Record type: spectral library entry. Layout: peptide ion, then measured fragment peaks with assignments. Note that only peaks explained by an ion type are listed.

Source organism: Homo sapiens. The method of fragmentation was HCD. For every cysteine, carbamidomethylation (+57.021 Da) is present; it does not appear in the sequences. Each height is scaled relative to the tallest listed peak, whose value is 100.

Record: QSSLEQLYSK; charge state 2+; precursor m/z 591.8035
129.102	32	y1-H2O
130.086	15	y1-NH3
136.076	21	Imm-Y
147.113	27	y1
173.129	23	internal SL-CO
188.103	12	a2
198.087	20	b2-H2O
199.071	7	b2-NH3
201.123	8	internal SL
215.138	7	internal LE-CO
216.098	16	b2
216.134	17	y2-H2O
234.145	67	y2
242.150	8	internal QL
243.134	9	internal LE
258.108	9	internal EQ
285.118	9	b3-H2O
330.166	5	internal SLE
353.182	19	internal LEQ-H2O
371.192	34	internal LEQ
397.208	53	y3
399.185	17	b4-NH3
510.293	33	y4
527.245	14	b5-H2O
528.234	14	b5-NH3
582.798	100	parent-H2O^2
620.344	8	y5-H2O
621.327	19	y5-NH3
638.354	35	y5
655.304	26	b6-H2O
749.382	21	y6-H2O
767.393	67	y6
880.477	18	y7
931.450	14	b8-H2O
967.509	35	y8
1018.491	5	b9-H2O
1054.536	12	y9
Confidence in the match: 0.99

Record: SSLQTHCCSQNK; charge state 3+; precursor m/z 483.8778
101.071	20	Imm-Q
110.071	19	Imm-H
129.102	40	y1-H2O
130.086	11	y1-NH3
147.076	100	a2
147.113	18	y1
157.060	8	b2-H2O
173.128	37	internal SL-CO
175.071	61	b2
183.112	7	internal SL-H2O
201.122	7	internal SL
230.112	3	y4-NH3^2
239.113	16	internal TH
242.149	24	internal LQ
244.128	7	y2-NH3
261.155	22	y2
270.144	20	b3-H2O
425.855	6	y10^3
467.187	24	y7^2
476.242	9	y4
477.872	3	parent-H2O^3
508.705	6	y8-H2O^2
509.199	3	y8-NH3^2
517.710	48	y8^2
572.734	43	y9-H2O^2
573.228	76	y9-NH3^2
581.740	28	y9^2
629.277	14	y10-H2O^2
629.768	8	y10-NH3^2
636.275	11	y5
638.281	63	y10^2
672.793	10	y11-H2O^2
673.285	7	y11-NH3^2
681.795	23	y11^2
796.306	33	y6
933.367	18	y7
1034.412	21	y8
Confidence in the match: 0.99

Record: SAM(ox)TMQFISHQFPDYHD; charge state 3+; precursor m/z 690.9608
110.072	86	Imm-H
120.081	7	Imm-F
131.081	61	a2
159.076	28	b2
185.092	5	internal PD-CO
213.087	7	internal PD
221.094	7	internal M(ox)T-CO
225.098	18	internal SH
231.079	10	internal M(ox)T-H2O
242.114	8	b3-CH4SO
249.090	26	internal M(ox)T
253.093	17	y2-H2O
260.106	17	internal MQ
266.124	10	internal HQ
271.103	95	y2
273.135	6	internal YH-CO
276.133	6	internal QF
288.100	7	b3-H2O
301.129	75	internal YH
306.113	17	b3
353.156	9	internal SHQ
376.147	6	internal PDY
389.220	6	internal QFI
416.156	16	y3-H2O
434.167	100	y3
466.239	7	internal ISHQ
508.218	7	internal TMQF
513.209	24	internal PDYH
529.720	9	y8^2
573.239	6	y9^2
573.737	6	y9^2 M+1
628.226	6	y5-H2O
646.244	86	y5
703.307	9	y11^2
704.316	10	b12-H2O^2
758.833	21	y12-NH3^2
793.313	30	y6
903.364	9	y7-H2O
904.347	19	y7-NH3
947.898	6	y15-H2O^2
1058.425	16	y8
1145.462	18	y9
Confidence in the match: 0.98

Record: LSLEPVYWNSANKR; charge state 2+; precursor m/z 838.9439
136.076	7	Imm-Y
159.092	5	Imm-W
169.134	14	internal PV-CO
173.129	9	a2
175.119	8	y1
183.113	4	b2-H2O
197.129	13	internal PV
201.123	20	b2
215.139	5	internal LE-CO
243.133	13	internal LE
296.197	31	b3-H2O
312.154	3	internal SLE-H2O
314.208	6	b3
330.166	12	internal SLE
360.192	9	internal PVY
415.256	7	a4
443.252	9	b4
488.293	4	y4
519.760	13	y8^2
575.326	8	y5
609.307	5	y10-NH3^2
617.820	68	y10^2
672.344	4	y6-NH3
673.336	13	y11-H2O^2
682.344	5	y11^2
689.369	24	y6
738.884	5	y12^2
782.400	5	y13^2
829.934	4	parent-H2O^2
830.433	8	parent-NH3^2
858.417	3	y7-NH3
875.448	38	y7
1021.478	3	y8-NH3
1038.512	44	y8
1137.580	10	y9
1217.606	8	y10-NH3
1234.634	100	y10
1345.673	3	y11-H2O
1363.673	8	y11
Confidence in the match: 0.99

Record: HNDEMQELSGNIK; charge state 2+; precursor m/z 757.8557
110.072	100	Imm-H
129.103	17	y1-H2O
130.087	6	y1-NH3
147.114	32	y1
235.083	10	b2-NH3
252.111	63	b2
260.199	17	y2
349.131	9	b3-H2O
367.139	24	b3
431.266	17	y4
496.184	17	b4
499.209	7	b8^2
518.299	34	y5
627.226	11	b5
631.386	22	y6
748.841	35	parent-H2O^2
749.344	57	parent-NH3^2
755.285	7	b6
760.426	19	y7
884.328	27	b7
997.412	18	b8
1019.522	9	y9
1148.560	11	y10
1255.523	29	b11
1263.599	32	y11
1377.647	59	y12
Confidence in the match: 0.99